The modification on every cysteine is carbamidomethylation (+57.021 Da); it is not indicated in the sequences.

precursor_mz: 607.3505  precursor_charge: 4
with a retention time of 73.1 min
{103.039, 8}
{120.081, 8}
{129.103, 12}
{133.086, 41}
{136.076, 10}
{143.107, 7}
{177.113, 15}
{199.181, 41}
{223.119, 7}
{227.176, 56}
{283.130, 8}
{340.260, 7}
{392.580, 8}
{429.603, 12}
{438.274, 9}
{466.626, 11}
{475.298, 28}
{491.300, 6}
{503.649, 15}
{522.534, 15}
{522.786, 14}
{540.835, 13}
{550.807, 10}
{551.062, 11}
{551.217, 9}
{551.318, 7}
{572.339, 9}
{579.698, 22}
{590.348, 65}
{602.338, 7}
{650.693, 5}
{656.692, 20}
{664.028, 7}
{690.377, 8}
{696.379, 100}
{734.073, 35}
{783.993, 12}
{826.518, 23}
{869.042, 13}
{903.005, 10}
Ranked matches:
* LLLPGELAKHAVSEGTKAVTKYT: 0.60
Observed mass: 2425.373 Da
Explained peaks: {"y2+": 283.130, "y19+++": 664.028, "y20+++": 696.379, "y20++++": 522.534, "y21+++": 734.073, "y21++++": 550.807, "b2+": 227.176, "b3+": 340.260, "a2+": 199.181, "immonium Y": 136.076, "y20++++ isotope": 522.786, "y21++++ isotope": 551.062, "y21++++ 2nd isotope": 551.318}

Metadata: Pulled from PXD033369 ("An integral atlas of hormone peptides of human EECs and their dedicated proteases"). The specimen is from Homo sapiens. Lysates: urea lysis, methanol/chloroform peptide extraction; supernatants acidified. Reduction/alkylation, Oasis HLB SPE. Nano-LC C18 (Poroshell 50 cm), 95 min gradient, Orbitrap Exploris 480 DDA, stepped HCD. Conditions of this sample: genotype: wild type. Protease: none. Which instrument? Orbitrap Exploris 480.